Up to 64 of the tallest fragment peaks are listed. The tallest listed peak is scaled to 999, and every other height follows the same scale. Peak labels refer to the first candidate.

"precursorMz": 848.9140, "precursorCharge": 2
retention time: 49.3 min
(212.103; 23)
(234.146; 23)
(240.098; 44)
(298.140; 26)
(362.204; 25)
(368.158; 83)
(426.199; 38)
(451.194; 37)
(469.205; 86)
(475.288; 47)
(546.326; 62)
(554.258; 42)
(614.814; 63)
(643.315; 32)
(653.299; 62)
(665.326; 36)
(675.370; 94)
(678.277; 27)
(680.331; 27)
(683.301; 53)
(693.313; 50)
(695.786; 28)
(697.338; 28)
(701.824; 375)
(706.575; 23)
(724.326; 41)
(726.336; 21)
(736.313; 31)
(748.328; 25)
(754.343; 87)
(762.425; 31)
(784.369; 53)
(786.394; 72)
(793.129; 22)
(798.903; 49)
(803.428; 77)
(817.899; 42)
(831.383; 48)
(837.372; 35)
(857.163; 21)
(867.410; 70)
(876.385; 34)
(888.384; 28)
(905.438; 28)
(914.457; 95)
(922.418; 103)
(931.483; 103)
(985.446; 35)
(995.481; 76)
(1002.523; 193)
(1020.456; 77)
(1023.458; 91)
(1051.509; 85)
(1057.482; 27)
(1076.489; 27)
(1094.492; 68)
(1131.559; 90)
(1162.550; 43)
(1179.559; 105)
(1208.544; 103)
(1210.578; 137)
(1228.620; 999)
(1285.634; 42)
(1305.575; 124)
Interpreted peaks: 234.146: y_2+ +SK, 362.204: y_3+ +Q, 475.288: y_4+ +L, 546.326: y_5+ +A, 675.370: y_6+ +E, 803.428: y_7+ +Q, 931.483: y_8+ +Q, 1002.523: y_9+ +A, 1131.559: y_10+ +E, 1228.620: y_11+ +P, 614.814: y_11++, 240.098: b_2+ +(pyro)-QQ, 368.158: b_3+ +Q, 469.205: b_4+ +T, 786.394: y_7-NH3+, 914.457: y_8-NH3+, 451.194: b_4-H2O+, 678.277: b_6-NH3+, 748.328: b_7-H2O+, 876.385: b_8-H2O+, 212.103: a_2+, 298.140: int. PEA, 426.199: int. PEAQ, 554.258: int. PEAQQ, 683.301: int. PEAQQE
Interpretation: (pyro)-QQQTPEAQQEALQSK
Probability correct: 0.99
Competing matches: none found
Calculated monoisotopic mass: 1695.8064 Da
Source protein: RNA binding protein, putative (BN1205_013140, B9PYD2)
Position in protein: 376-390
Species: Toxoplasma gondii

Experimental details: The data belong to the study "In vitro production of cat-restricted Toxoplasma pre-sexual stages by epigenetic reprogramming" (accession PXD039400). Species in the dataset: Homo sapiens and Toxoplasma gondii RH. Conditions of this sample: strain: RH AP2XII-1 mAID / AP2XI-2 mAID; material: infected human foreskin fibroblast cells; genotype: AP2XII-1 and AP2XI-2 conditional double knockdown (auxin-inducible degron); treatment: indole-3-acetic acid (AP2 depletion); time: 48 h; medium: DMEM with 10% fetal bovine serum. The peptides result from digestion with trypsin. Measured on Q Exactive HF.